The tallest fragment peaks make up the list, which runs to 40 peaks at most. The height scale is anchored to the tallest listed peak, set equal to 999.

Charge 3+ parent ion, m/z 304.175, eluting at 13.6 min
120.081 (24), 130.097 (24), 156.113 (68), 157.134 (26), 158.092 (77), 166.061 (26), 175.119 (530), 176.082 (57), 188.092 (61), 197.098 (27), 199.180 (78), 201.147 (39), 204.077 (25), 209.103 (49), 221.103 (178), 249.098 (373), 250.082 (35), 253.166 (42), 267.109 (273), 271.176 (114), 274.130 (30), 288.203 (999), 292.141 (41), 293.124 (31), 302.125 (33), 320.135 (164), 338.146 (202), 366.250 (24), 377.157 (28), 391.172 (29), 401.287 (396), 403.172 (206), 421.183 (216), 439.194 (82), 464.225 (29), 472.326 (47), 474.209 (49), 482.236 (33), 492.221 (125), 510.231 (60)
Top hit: EHATALIR - 99%
Mods: none | Elemental formula: C39H67N13O12 | Calculated monoisotopic mass: 909.5032 Da | Bonds covered: 6 of 7 | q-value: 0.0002 | From protein: Bacterioferritin (THSYN_08610, A0A2K8U622) | Residues: 53-60 | Protein's organism: Candidatus Thiodictyon | Neutral mass: 909.503 Da | Residues whose order the peaks leave open: E1-H2
Identified fragments: y2 = 288.203; y1 = 175.119; y3 = 401.287; b2-H2O = 249.098; b2 = 267.109; b4-H2O = 421.183; b3 = 338.146; b3-H2O = 320.135; b5-H2O = 492.221; y2-NH3 = 271.176; b4 = 439.194; y1-NH3 = 158.092; b5 = 510.231; HA internal = 209.103; y4 = 472.326; y3 2+ = 201.147; a5 = 482.236

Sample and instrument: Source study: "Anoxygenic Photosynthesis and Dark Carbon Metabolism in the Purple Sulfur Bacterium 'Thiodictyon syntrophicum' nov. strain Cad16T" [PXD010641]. The material is from Candidatus Thiodictyon syntrophicum str. Cad16. Cell pellets lysed in sodium deoxycholate, sonicated, digested with iST kit; nanoLC C18 column, Q Exactive DDA, label-free quantification with MaxQuant. Sample conditions: strain: Cad16T; genome: GCA_002813775.1; material: cells from in situ dialysis bag culture; medium: autotrophic Pfennig's medium II; setting: Lake Cadagno chemocline, in situ. Digestion: trypsin. The fragmentation method was HCD, and the measurements were made on Q Exactive.